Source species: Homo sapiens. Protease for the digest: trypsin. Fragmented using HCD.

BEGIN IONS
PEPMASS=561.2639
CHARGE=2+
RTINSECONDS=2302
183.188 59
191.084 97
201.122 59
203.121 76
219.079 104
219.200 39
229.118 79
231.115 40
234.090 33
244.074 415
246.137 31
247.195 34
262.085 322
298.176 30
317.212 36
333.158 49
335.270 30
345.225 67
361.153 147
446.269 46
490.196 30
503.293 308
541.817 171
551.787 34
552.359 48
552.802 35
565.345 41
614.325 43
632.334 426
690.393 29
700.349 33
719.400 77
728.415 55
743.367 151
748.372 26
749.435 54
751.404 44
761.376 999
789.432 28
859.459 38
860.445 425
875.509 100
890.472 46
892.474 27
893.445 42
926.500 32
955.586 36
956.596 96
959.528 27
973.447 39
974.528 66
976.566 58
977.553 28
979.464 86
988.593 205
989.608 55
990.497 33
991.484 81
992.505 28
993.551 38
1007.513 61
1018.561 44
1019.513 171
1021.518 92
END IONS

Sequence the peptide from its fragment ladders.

Precursor m/z 561.2639 at 2+ works out to 1120.513 Da neutral mass.

y series read C-terminus first; origin at water plus a proton (19.018):
y 345.225: +326.207 = an open gap
y 446.269: +101.044 = T
y 503.293: +57.024 = G
y 632.334: +129.041 = E
y 761.376: +129.042 = E
y 860.445: +99.069 = V
y 991.484: +131.039 = M
From the final y ion to the full peptide (MH+): 130.04 = S with the terminal +43.01

b series, read from the N-terminus, beginning at a proton (1.007):
b2 262.085: +261.078 = a gap that could be C(+57.02) + T, or M(+15.99) + N
b3 361.153: +99.068 = V
b4 490.196: +129.043 = E

These steps get as far as [+43.0058]-SMVEEGT[326.207 Da], leaving the gaps open.

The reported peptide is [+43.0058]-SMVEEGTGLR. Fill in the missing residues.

- GLR: calculated 326.207, observed 326.207
Its calculated mass is 1120.518 Da, and the precursor gives 1120.513.

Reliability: high
Explained peaks: 201.122: internal-VE-CO, 203.121: internal-MV-CO, 229.118: internal-VE, 231.115: internal-MV, 234.090: a2, 244.074: b2-H2O, 262.085: b2, 333.158: a3, 345.225: y3, 361.153: b3, 446.269: y4, 490.196: b4, 503.293: y5, 614.325: y6-H2O, 632.334: y6, 743.367: y7-H2O, 761.376: y7, 860.445: y8, 991.484: y9